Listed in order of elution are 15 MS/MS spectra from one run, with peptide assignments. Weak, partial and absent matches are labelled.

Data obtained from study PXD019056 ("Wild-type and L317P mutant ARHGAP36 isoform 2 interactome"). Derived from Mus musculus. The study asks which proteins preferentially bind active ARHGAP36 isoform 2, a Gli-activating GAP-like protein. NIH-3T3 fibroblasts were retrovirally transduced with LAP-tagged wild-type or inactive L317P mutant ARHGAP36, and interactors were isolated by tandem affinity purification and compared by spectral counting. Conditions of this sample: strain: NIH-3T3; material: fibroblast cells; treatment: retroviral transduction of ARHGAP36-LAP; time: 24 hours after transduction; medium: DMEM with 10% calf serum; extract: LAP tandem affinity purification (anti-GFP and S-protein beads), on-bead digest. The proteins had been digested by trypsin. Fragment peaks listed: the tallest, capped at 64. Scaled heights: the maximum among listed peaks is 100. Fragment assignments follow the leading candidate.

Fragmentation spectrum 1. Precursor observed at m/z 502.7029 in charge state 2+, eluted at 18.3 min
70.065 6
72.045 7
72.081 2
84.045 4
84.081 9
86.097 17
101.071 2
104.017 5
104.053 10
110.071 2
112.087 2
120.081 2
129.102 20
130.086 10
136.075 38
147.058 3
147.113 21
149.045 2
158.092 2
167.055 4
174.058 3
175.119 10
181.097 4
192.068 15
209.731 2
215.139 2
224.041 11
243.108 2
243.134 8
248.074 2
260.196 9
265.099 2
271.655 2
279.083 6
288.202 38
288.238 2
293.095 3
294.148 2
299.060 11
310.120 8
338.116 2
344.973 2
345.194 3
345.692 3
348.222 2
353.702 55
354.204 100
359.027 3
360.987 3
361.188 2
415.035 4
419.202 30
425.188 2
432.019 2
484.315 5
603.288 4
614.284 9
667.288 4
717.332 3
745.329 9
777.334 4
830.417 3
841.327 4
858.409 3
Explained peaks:
ion	m/z
immonium Q-NH3	84.045
immonium K-NH3	84.081
immonium Q	101.071
immonium M	104.053
y1-H2O	129.102
y1-NH3	130.086
immonium Y	136.075
y1	147.113
y2	294.148
a2	310.120
b2	338.116
y3-CH4SO	361.188
y3	425.188
y5-CH4SO	603.288
y5	667.288
y6-CH4SO	777.334
y6	841.327
Top candidate: YC(pam)NQMM(ox)K, medium or YC(pam)NQM(ox)MK, very low

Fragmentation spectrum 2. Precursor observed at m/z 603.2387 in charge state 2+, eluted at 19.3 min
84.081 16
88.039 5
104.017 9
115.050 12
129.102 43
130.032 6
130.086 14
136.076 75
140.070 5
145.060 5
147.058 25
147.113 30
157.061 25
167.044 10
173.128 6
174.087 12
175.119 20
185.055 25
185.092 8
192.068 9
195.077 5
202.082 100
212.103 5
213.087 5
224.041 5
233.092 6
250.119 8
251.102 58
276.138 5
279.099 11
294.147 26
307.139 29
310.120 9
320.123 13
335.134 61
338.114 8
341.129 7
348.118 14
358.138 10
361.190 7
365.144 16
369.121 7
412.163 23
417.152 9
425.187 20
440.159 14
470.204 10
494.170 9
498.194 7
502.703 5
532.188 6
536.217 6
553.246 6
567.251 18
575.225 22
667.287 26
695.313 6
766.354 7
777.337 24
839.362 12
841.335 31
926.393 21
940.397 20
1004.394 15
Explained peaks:
ion	m/z
immonium K-NH3	84.081
y1-H2O	129.102
y1-NH3	130.086
immonium Y	136.076
y1	147.113
a2	174.087
b2-NH3	185.055
b2	202.082
y2-H2O	276.138
y2	294.147
b3-NH3	348.118
y3-CH4SO	361.190
b3	365.144
C(pam)NQ internal	417.152
y3	425.187
y7^2+	502.703
y4-NH3	536.217
y4	553.246
y5	667.287
y6-CH4SO	777.337
y6	841.335
y7-CH4SO	940.397
y7	1004.394
Top candidate: SNYC(pam)NQMM(ox)K, high

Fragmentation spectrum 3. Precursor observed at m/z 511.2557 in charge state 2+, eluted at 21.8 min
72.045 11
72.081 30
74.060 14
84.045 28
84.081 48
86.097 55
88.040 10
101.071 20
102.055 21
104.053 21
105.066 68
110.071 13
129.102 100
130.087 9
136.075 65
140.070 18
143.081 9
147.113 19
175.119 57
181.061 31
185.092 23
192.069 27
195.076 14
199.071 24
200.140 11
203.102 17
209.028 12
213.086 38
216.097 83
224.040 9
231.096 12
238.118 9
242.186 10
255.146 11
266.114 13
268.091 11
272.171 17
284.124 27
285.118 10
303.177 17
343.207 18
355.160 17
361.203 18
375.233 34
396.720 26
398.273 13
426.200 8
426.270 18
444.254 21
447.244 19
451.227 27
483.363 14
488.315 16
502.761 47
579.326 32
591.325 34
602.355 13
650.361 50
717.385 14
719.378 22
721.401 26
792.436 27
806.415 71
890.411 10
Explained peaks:
ion	m/z
immonium T	74.060
immonium Q-NH3	84.045
immonium Q	101.071
y1	175.119
b2-NH3	199.071
b2	216.097
y2-NH3	255.146
y2	272.171
b3-H2O	285.118
y3	343.207
y4	444.254
y5	591.325
y6	719.378
y7	806.415
Top candidate: SQSQFTAPR, high

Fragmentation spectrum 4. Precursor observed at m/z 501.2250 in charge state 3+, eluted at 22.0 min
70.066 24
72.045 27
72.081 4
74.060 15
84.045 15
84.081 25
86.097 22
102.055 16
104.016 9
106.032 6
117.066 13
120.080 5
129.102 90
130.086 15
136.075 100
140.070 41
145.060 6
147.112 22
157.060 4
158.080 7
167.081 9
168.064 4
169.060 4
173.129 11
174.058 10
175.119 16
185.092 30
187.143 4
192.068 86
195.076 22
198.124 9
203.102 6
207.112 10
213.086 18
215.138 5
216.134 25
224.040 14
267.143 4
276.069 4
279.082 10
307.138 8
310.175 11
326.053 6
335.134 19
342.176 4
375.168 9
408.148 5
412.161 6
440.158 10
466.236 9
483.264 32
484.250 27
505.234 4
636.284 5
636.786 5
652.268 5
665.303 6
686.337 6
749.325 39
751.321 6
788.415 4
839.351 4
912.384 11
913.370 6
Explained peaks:
ion	m/z
immonium P	70.066
y1^2+	74.060
immonium E-H2O	84.045
immonium K-NH3	84.081
a1	102.055
y1-H2O	129.102
y1-NH3	130.086
immonium Y	136.075
y1	147.112
a2	203.102
b2-H2O	213.086
y2	310.175
y6^2+	375.168
PN(-nh3)C(pam)A internal	440.158
y11^2+	636.284
y11^2+ M+1	636.786
y5	652.268
y6	749.325
y7	912.384
Top candidate: ETGSSKYPN(-nh3)C(pam)AYK, medium

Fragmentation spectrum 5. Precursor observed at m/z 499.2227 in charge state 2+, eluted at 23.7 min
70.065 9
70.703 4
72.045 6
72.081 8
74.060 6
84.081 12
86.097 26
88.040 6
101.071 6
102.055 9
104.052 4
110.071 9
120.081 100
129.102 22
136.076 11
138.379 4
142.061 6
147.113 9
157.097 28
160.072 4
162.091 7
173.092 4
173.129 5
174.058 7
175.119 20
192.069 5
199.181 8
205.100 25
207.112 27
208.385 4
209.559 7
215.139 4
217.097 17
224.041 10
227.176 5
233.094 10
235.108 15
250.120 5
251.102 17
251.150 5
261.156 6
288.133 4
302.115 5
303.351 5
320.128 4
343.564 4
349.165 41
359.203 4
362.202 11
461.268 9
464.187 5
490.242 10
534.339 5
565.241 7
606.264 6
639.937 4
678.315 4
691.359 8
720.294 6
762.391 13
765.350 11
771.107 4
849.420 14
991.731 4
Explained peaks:
ion	m/z
a1	74.060
immonium L/I	86.097
immonium D	88.040
immonium M	104.052
y1	175.119
a2	205.100
b2	233.094
b3-H2O	302.115
b3	320.128
y2	349.165
y3	464.187
y4	565.241
y5	678.315
y6	765.350
Top candidate: TMSITDC(pam)R, high

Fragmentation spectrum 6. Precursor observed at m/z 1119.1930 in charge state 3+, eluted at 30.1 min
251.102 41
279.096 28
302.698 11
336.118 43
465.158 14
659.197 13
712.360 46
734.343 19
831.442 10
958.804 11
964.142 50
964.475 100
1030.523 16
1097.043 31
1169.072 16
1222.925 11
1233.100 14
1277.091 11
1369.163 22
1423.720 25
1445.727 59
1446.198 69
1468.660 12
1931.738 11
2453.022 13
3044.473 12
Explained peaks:
ion	m/z
a2	251.102
b2	279.096
b3	336.118
b4	465.158
y13^2+	712.360
y7	831.442
y9	1030.523
y20^2+	1097.043
y22^2+	1169.072
y24^2+	1233.100
y13	1423.720
y29^2+	1445.727
Top candidate: DYGEPGPSSGAGSPYGRPAQPPQAQAQTAQQQK selected as M+1, fairly high

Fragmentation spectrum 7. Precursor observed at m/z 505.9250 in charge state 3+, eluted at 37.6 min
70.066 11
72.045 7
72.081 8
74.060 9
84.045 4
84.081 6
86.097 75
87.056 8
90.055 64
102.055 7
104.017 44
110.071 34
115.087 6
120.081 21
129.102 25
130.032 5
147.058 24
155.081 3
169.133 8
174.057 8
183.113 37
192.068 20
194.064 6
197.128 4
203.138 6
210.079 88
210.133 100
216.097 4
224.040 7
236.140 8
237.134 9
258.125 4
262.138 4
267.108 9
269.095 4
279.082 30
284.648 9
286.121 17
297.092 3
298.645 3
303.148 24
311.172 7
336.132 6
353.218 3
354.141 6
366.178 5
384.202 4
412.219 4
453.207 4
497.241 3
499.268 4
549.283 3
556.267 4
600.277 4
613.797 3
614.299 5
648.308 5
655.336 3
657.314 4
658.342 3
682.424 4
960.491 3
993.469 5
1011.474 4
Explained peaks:
ion	m/z
immonium P	70.066
y1-H2O	72.045
immonium V	72.081
immonium T	74.060
immonium E-H2O	84.045
immonium K-NH3	84.081
immonium L/I	86.097
immonium N	87.056
y1	90.055
immonium E	102.055
immonium H	110.071
immonium F	120.081
a1	147.058
y2	203.138
b2-NH3	286.121
b5-NH3^2+	298.645
b2	303.148
PVN internal	311.172
HES internal	354.141
VHE internal	366.178
FVH internal	384.202
PVNT internal	412.219
VHES internal	453.207
b4	499.268
b9^2+	549.283
y5	556.267
b10^2+	613.797
b10^2+ M+1	614.299
b11-H2O^2+	648.308
y6	655.336
b11^2+	657.314
b8	960.491
Top candidate: C(pam)KPVNTFVHESLA, high

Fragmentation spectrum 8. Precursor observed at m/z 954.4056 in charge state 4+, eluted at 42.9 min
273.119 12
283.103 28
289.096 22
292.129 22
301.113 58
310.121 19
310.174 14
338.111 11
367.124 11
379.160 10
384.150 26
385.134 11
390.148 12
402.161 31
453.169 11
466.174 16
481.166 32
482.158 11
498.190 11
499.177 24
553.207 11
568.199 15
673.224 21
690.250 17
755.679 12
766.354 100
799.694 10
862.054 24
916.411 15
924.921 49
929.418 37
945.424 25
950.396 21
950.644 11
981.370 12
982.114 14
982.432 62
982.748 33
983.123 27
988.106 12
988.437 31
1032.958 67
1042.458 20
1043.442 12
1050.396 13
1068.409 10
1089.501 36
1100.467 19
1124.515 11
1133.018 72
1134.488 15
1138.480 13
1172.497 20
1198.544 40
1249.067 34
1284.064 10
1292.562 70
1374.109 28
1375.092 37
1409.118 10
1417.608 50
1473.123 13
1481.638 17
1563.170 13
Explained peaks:
ion	m/z
a3	273.119
b3-H2O	283.103
NC(pam) internal	289.096
YQ internal	292.129
b3	301.113
y2	310.174
YQS internal	379.160
b4-H2O	384.150
b4-NH3	385.134
b4	402.161
C(pam)YQ internal	466.174
b5-H2O	498.190
b5-NH3	499.177
TNC(pam)Y internal	553.207
b6-NH3	673.224
b6	690.250
y19^3+	755.679
y6	766.354
y22^3+	862.054
y23^3+	916.411
y15^2+	924.921
y7	929.418
y24^3+	945.424
b8	981.370
y16^2+	982.432
y25^3+	988.106
y25^3+ M+1	988.437
y17^2+	1032.958
y26^3+	1042.458
b9-H2O	1050.396
b9	1068.409
y18^2+	1089.501
y27^3+	1100.467
y19-NH3^2+	1124.515
y19^2+	1133.018
y28^3+	1138.480
y20^2+	1198.544
y21^2+	1249.067
y22-NH3^2+	1284.064
y22^2+	1292.562
y23^2+	1374.109
y24-NH3^2+	1409.118
y24^2+	1417.608
y25-NH3^2+	1473.123
y25^2+	1481.638
y26^2+	1563.170
Top candidate: N(deam)GQTNC(pam)YQSYSTMSITDC(pam)RETGSSKYPNC(pam)AYK, fairly high or NGQ(deam)TNC(pam)YQSYSTMSITDC(pam)RETGSSKYPNC(pam)AYK, very low

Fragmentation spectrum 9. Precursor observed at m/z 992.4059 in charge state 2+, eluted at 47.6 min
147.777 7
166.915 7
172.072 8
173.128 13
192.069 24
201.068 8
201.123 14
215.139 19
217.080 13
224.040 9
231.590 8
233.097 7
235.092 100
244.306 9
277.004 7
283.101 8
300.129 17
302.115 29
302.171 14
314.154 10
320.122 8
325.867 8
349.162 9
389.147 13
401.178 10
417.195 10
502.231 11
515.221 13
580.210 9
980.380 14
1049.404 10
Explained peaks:
ion	m/z
b2	172.072
SI-CO internal	173.128
SI internal	201.123
IT internal	215.139
y2-H2O	217.080
TM internal	233.097
y2	235.092
b3-NH3	283.101
b3	300.129
SIT internal	302.171
b4	401.178
y4-H2O	417.195
b5	515.221
b8	980.380
b9-H2O	1049.404
Top candidate: NGQTNC(pam)YQSYSTMSITD, fairly high

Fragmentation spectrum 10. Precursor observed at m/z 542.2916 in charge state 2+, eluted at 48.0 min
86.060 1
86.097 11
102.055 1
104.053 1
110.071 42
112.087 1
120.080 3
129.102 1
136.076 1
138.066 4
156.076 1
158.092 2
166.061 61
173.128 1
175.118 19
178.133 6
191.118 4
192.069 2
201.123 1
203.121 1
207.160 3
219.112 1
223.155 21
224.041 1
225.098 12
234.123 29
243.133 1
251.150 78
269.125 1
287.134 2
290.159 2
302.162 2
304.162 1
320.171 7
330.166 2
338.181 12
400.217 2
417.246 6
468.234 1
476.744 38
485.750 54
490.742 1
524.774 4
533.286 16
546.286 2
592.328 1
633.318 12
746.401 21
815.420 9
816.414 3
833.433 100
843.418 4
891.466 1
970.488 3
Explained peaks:
ion	m/z
immonium L/I	86.097
immonium E	102.055
immonium H	110.071
immonium R-NH3	112.087
y1-NH3	158.092
SL-CO internal	173.128
y1	175.118
SL internal	201.123
a2	223.155
HS internal	225.098
EL internal	243.133
b2	251.150
y2-NH3	287.134
y2	304.162
b3-H2O	320.171
LSE internal	330.166
b3	338.181
y3-NH3	400.217
y3	417.246
y8-H2O^2+	476.744
y8^2+	485.750
precursor-H2O^2+	533.286
y4	546.286
y5	633.318
y6	746.401
y7-H2O	815.420
y7-NH3	816.414
y7	833.433
y8	970.488
Top candidate: IHSLSELER, high

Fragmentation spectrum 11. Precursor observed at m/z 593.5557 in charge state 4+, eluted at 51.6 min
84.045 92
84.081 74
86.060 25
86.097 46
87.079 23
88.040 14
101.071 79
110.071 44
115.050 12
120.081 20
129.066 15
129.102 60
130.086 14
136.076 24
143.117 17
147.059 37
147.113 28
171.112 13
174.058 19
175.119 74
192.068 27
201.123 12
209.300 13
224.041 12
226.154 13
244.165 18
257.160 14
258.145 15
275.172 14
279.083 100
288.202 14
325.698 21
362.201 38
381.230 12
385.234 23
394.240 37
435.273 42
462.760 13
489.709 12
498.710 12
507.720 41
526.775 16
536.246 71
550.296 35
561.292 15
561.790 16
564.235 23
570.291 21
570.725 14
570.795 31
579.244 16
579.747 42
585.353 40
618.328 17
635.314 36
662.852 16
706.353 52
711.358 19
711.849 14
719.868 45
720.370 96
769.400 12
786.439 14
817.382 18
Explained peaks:
ion	m/z
immonium E-H2O	84.045
immonium K-NH3	84.081
immonium L/I	86.097
immonium D	88.040
immonium Q	101.071
immonium H	110.071
immonium F	120.081
y1-H2O	129.102
y1-NH3	130.086
y1	147.113
b2	226.154
y2-H2O	257.160
y2-NH3	258.145
y2	275.172
y3	362.201
b9^2+	526.775
y4	536.246
b10-H2O^2+	561.292
b10-NH3^2+	561.790
b10^2+	570.291
b11-NH3^2+	618.328
y5	635.314
y6	706.353
b13-NH3^2+	711.358
b13^2+	719.868
b14^2+	769.400
b7	786.439
y7-NH3	817.382
Top candidate: KPVNTFVHESLADVQAVC(pam)SQK, high

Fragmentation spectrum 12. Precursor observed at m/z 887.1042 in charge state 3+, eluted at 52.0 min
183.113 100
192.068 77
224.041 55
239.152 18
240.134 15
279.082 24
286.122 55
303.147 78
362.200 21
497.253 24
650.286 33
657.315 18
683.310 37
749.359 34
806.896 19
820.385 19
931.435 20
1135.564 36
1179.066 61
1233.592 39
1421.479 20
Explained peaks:
ion	m/z
b2-NH3	286.122
b2	303.147
y5	650.286
b11^2+	657.315
y6	749.359
b14^2+	806.896
y7	820.385
y8-NH3	931.435
y21^2+	1179.066
y11	1233.592
Top candidate: C(pam)KPVNTFVHESLADVQAVC(pam)SQKN, fairly high

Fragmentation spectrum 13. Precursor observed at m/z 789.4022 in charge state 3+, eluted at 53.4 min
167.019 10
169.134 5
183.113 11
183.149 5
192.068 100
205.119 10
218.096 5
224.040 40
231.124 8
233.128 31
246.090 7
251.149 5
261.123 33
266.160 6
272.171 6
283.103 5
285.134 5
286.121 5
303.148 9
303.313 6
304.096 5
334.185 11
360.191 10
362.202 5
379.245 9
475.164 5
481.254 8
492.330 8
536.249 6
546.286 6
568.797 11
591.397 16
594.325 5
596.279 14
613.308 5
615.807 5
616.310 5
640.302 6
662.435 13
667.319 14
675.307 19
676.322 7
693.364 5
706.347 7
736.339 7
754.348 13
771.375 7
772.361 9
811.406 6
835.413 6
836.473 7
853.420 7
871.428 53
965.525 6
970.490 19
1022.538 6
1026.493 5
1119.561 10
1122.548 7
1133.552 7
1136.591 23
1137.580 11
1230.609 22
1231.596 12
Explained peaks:
ion	m/z
y2	205.119
b2	266.160
PVH internal	334.185
PYV internal	360.191
b3	379.245
PVHF internal	481.254
b4	492.330
b10^2+	568.797
b5	591.397
PVHFD internal	596.279
y11^2+	615.807
y11^2+ M+1	616.310
b6	662.435
PVHFDA internal	667.319
y6	675.307
b7	836.473
y8-H2O	853.420
y8	871.428
b8	965.525
y9	970.490
b9	1022.538
y20^2+	1119.561
y10	1133.552
b10	1136.591
y11	1230.609
Top candidate: KHIIVAC(pam)EGNPYVPVHFDASV, high

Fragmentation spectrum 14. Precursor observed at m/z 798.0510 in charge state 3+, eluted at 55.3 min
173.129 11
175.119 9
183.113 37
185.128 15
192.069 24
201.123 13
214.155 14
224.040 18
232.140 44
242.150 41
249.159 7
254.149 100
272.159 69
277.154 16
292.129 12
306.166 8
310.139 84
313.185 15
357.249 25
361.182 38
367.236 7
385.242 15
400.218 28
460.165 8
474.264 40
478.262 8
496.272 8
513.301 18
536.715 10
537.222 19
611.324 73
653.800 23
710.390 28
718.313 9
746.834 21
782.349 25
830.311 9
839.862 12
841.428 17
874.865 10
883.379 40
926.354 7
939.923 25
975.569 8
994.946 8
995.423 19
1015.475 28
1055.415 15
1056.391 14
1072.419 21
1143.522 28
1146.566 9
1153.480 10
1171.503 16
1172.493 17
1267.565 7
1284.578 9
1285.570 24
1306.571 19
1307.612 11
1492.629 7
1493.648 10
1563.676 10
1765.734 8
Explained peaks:
ion	m/z
a2	173.129
y1	175.119
b2-H2O	183.113
AL internal	185.128
b2	201.123
LQ-CO internal	214.155
y2	232.140
LQ internal	242.150
b3-H2O	254.149
b3	272.159
YQ internal	292.129
y5^2+	306.166
ALQ internal	313.185
a4	357.249
y3	361.182
b4-H2O	367.236
b4	385.242
SALQ internal	400.218
y4	474.264
b5-NH3	496.272
b5	513.301
y5	611.324
y10^2+	653.800
y6	710.390
y11^2+	718.313
y12^2+	746.834
y13^2+	782.349
y14^2+	839.862
y7	841.428
y15-NH3^2+	874.865
y15^2+	883.379
y16^2+	939.923
y17-H2O^2+	994.946
y17-NH3^2+	995.423
y8	1015.475
y9	1143.522
y13	1563.676
y15	1765.734
Top candidate: ISALQLSDAGEYQC(pam)MVHLEGR selected as M+1, high

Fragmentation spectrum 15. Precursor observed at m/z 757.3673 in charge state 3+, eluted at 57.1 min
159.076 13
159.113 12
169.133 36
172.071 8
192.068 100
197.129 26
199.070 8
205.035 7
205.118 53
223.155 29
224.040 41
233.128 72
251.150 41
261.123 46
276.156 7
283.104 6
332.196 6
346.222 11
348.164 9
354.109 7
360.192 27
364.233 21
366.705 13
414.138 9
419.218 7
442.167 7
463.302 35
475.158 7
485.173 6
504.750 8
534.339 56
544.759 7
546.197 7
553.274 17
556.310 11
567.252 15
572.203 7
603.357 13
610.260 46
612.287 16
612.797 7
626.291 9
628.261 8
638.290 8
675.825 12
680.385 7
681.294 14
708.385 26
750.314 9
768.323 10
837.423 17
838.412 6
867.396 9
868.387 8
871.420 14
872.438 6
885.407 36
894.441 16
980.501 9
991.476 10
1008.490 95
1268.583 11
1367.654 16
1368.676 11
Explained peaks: no ion series assigned
Top candidate: unassigned